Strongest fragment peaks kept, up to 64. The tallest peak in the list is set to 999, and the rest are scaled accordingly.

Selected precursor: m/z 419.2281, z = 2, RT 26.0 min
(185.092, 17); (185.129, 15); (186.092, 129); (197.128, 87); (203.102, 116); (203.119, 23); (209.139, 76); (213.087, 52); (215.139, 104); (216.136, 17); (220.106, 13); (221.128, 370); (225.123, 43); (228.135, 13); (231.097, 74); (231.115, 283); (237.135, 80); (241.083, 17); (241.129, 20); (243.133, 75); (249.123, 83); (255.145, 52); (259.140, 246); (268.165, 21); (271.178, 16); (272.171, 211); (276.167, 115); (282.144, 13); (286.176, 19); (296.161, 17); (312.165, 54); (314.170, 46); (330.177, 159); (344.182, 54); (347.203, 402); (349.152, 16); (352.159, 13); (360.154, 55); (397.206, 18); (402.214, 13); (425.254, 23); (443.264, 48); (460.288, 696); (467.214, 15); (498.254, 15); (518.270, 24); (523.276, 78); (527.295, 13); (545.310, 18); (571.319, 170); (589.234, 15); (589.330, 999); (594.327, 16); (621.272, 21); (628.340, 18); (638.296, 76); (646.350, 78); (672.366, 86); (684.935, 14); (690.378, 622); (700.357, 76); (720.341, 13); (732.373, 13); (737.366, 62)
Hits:
#1 FTELATR (confidence 99%)
Mods: none; Formula: C37H60N10O12; Calculated mass: 836.4392 Da; Backbone bonds with an ion: 5 of 6; Neutral mass: 836.442 Da; Stretches of unproven order: T6-R7
Fragment matches:
ion	m/z
internal LA	185.129
internal TE-CO	203.102
internal TE-H2O	213.087
internal EL-CO	215.139
a2	221.128
internal EL-H2O	225.123
internal TE	231.097
b2-H2O	231.115
internal EL	243.133
b2	249.123
y2-NH3	259.140
internal LAT-H2O	268.165
y2	276.167
internal LAT	286.176
internal ELA-H2O	296.161
internal ELA	314.170
y3-NH3	330.177
internal TEL	344.182
y3	347.203
b3-H2O	360.154
y4-NH3	443.264
y4	460.288
y5-H2O	571.319
y5	589.330
y6-H2O	672.366
y6	690.378

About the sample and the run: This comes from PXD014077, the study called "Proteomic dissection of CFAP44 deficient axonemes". This one is from Leishmania mexicana MHOM/GT/2001/U1103. The study asks how loss of the axonemal protein CFAP44 changes the protein composition of the Leishmania mexicana flagellar axoneme. Flagellar skeletons were purified from CFAP44 knockout promastigotes and the parental Cas9 T7 line and compared by label-free quantitative proteomics. Experimental condition: strain: MHOM/GT/2001/U1103 Cas9 T7; material: flagellar skeletons (axonemes) of promastigotes; genotype: parental (Cas9 T7); extract: detergent- and salt-insoluble flagellar skeleton fraction. Proteins were digested with trypsin. Instrument: Q Exactive; fragmentation: HCD.